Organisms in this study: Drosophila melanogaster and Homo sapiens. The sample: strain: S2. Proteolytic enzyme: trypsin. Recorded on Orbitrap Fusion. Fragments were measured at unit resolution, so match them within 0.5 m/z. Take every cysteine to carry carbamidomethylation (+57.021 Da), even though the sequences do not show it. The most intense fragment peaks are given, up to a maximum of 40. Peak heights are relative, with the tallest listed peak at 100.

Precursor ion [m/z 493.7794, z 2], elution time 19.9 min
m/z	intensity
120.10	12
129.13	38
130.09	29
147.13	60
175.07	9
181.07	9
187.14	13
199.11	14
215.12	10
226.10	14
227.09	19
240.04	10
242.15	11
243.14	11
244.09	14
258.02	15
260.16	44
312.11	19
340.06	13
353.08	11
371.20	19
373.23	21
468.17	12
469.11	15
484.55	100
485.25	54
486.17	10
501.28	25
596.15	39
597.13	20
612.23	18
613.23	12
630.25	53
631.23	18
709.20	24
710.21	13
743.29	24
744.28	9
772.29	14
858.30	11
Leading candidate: QDIEQILK
Conf.: 99%
PTMs: none; Calculated monoisotopic mass: 985.5444 Da; Precursor mass error: -0.2 ppm; Intensity explained: 67%; Backbone bonds with an ion: 6 of 7; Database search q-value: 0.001; Source protein: Activator 1 subunit 5 (RfC3, Q9VKW3); Residues: 236-243; Species: Drosophila melanogaster; Neutral mass: 985.544 Da; Order taken from the database: Q1-D2
Fragment annotation: 129.13 [y1-18] | 147.13 [y1] | 226.10 [b2-18] | 227.09 [b2-17] | 242.15 [y2-18] | 243.14 [y2-17] | 244.09 [b2] | 260.16 [y2] | 340.06 [b3-17] | 373.23 [y3] | 468.17 [b4-18] | 469.11 [b4-17] | 484.55 [prec-18^2] | 501.28 [y4] | 596.15 [b5-18] | 597.13 [b5-18 13C] | 630.25 [y5] | 631.23 [y5 13C] | 709.20 [b6-18] | 710.21 [b6-18 13C] | 743.29 [y6] | 744.28 [y6 13C]